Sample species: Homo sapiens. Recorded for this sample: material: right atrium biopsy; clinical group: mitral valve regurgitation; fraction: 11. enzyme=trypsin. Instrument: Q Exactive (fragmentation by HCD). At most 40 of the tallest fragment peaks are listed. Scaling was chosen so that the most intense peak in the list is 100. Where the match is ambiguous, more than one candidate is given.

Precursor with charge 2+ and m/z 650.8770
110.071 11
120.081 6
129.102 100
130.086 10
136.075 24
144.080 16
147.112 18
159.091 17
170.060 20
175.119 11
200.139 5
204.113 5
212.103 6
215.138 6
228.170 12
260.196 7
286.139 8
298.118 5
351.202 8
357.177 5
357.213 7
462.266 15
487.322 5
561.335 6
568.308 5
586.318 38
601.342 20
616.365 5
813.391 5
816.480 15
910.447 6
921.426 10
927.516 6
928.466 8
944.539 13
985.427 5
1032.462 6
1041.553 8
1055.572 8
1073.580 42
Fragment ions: 129.10 is y1-H2O; 1073.58 is y9; 601.34 is y10++; 147.11 is y1; 816.48 is y7; 944.54 is y8; 228.17 is b2; 130.09 is y1-NH3; 928.47 is b8; 1055.57 is y9-H2O; 1041.55 is b9; 357.21 is b3; 260.20 is y2; 927.52 is y8-NH3; 616.37 is y5; 487.32 is y4; 357.18 is int(LEN)
Interpretation: VKEQSLENLIK (very strong, 99%)
Molecular formula: C57H101N15O19 | Theoretical neutral mass: 1299.7398 Da | Intensity explained: 54% | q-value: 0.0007 | Organism: Homo sapiens | Observed mass: 1299.739 Da